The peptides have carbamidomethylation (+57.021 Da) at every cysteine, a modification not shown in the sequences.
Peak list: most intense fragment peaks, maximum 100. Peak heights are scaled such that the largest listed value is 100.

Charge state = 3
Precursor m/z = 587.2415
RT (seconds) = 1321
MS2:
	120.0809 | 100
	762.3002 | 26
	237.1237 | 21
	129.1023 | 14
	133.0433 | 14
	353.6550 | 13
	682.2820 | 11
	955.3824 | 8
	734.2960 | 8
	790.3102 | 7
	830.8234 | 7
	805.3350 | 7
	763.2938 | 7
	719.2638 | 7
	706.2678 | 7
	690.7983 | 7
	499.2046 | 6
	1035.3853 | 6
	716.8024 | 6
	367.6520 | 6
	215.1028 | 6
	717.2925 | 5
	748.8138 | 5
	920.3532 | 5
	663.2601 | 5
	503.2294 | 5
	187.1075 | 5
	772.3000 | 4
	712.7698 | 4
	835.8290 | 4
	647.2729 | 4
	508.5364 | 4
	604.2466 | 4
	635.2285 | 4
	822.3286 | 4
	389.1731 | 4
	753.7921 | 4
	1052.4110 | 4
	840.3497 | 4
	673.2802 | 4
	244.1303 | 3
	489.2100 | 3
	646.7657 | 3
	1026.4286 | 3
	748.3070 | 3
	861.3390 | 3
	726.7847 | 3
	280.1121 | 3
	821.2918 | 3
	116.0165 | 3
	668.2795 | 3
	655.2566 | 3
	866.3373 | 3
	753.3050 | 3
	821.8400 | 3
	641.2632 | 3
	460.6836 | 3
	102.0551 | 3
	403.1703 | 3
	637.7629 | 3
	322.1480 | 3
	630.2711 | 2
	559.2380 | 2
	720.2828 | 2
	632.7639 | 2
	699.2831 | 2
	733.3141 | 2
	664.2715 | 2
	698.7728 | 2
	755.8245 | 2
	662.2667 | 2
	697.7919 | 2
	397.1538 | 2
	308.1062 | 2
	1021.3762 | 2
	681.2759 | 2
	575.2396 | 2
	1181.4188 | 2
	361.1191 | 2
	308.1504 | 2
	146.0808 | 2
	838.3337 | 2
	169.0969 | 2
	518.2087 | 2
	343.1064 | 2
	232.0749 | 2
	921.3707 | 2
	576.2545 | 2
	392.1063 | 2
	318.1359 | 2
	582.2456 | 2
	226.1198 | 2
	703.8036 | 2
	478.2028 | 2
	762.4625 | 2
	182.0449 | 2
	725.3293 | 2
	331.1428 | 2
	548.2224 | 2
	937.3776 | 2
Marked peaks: 237.1237: y_2 +FA, 397.1538: y_3 +C, 725.3293: y_6 +KEA, 840.3497: y_7 +D, 955.3824: y_8 +D, 1026.4286: y_9 +A, 830.8234: y_14²⁺, 215.1028: b_2 +VD, 503.2294: b_4 +KC, 663.2601: b_5 +C, 734.2960: b_6 +A, 367.6520: b_6²⁺, 805.3350: b_7 +A, 403.1703: b_7²⁺, 920.3532: b_8 +D, 460.6836: b_8²⁺, 1035.3853: b_9 +D, 582.2456: b_10²⁺ +K, 646.7657: b_11²⁺ +E, 682.2820: b_12²⁺ +A, 762.3002: b_13²⁺ +C, 835.8290: b_14²⁺ +F, 937.3776: y_8-H2O, 637.7629: b_11-H2O²⁺, 673.2802: b_12-H2O²⁺, 753.7921: b_13-NH3²⁺, 187.1075: a_2, 232.0749: int. CA, 244.1303: int. DK, 280.1121: int. CF-CO, 308.1062: int. CF, 343.1064: int. EAC-H2O, 361.1191: int. EAC, 392.1063: int. CCA, 489.2100: int. KEAC, 102.0551: immonium E, 120.0809: immonium F, 133.0433: immonium C(cam), 647.2729: b_11²⁺ M+1
Best hit: VDKCCAADDKEACFA
Est. probability: 99%
Modifications: only the fixed ones
Molecular formula: C70H110N20O27S3
Monoisotopic mass: 1758.7011 Da
Explained intensity: 59%
From protein: Albumin (ALB, P02769)
Residues: 578-592
Organism: Bos taurus
Order not shown by the fragments: K3-C4

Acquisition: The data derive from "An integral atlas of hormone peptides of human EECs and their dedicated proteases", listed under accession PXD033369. The material is from Homo sapiens. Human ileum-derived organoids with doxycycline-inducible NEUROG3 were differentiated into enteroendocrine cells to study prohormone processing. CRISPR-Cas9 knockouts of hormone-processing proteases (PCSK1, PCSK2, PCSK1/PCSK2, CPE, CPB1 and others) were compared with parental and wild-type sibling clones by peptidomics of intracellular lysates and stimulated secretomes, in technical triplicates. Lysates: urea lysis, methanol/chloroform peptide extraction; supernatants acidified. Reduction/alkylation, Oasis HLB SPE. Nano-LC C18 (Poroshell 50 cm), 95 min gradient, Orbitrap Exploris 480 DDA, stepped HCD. Which protease was used? None; the peptides were measured undigested. Source instrument: Orbitrap Exploris 480.